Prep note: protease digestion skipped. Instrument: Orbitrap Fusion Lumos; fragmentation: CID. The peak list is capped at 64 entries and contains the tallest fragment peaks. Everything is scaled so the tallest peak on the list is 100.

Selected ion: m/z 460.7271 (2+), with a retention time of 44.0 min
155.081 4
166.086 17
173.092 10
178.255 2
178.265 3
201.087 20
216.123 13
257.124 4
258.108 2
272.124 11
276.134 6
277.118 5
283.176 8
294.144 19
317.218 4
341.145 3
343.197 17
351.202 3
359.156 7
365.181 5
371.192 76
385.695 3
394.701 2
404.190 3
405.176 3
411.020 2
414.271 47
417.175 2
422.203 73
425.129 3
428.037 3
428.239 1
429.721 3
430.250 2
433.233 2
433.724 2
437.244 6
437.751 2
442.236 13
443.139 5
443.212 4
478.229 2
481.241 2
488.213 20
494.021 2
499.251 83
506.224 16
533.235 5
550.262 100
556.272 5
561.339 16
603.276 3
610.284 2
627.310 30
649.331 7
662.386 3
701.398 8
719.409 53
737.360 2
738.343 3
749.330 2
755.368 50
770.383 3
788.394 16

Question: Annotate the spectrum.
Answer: 166.086 is y1, 294.144 is y3, 422.203 is y4, 550.262 is y5, 258.108 is b2, 371.192 is b3, 499.251 is b4, 627.310 is b5, 755.368 is b7, 276.134 is y3-H2O, 404.190 is y4-H2O, 405.176 is y4-NH3, 533.235 is y5-NH3, 481.241 is b4-H2O, 610.284 is b5-NH3, 737.360 is b7-H2O, 738.343 is b7-NH3, 343.197 is a3, 257.124 is QQ internal

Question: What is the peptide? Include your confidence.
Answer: QELQQGAF (confidence 0.99)